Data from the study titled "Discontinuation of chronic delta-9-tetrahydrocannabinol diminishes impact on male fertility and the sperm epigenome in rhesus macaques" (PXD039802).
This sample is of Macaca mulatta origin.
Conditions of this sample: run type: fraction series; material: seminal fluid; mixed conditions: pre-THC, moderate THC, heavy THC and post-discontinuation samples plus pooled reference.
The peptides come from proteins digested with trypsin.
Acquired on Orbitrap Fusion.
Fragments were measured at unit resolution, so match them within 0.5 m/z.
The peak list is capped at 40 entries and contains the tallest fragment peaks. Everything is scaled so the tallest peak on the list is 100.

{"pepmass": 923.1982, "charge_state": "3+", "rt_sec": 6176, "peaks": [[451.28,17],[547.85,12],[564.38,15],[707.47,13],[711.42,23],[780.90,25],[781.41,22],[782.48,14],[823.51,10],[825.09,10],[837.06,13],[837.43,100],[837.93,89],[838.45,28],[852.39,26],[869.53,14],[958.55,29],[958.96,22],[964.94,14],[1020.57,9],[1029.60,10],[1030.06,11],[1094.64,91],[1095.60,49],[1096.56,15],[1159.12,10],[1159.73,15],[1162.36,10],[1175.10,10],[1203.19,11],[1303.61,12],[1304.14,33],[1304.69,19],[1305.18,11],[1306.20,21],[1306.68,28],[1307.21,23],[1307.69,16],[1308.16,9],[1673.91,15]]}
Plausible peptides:
* [+304.2071]-DLFGDK[+304.2071]EFLPQSAFLK[+304.2071] | confident
Elemental formula: C112[13C]21H206N22[15N]6O34
Monoisotopic mass: 2766.5778 Da
Matched intensity: 50%
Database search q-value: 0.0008
Protein match: Lipase (LIPA, F7EC56)
Measured neutral mass: 2766.573 Da
Residues the ladder does not order: L2-D5, K6-E7, P10-Q11
Peak identities: 837.43 (b9 2+) | 1094.64 (y7) | 1095.60 (y7 M+1) | 958.55 (y11 2+) | 852.39 (b5) | 780.90 (b8 2+) | 711.42 (y3) | 451.28 (y1) | 1673.91 (b9) | 564.38 (y2) | 869.53 (y5) | 782.48 (y4) | 707.47 (b7 2+) | 547.85 (y7 2+) | 1175.10 (y15 2+) | 1159.12 (b15 2+)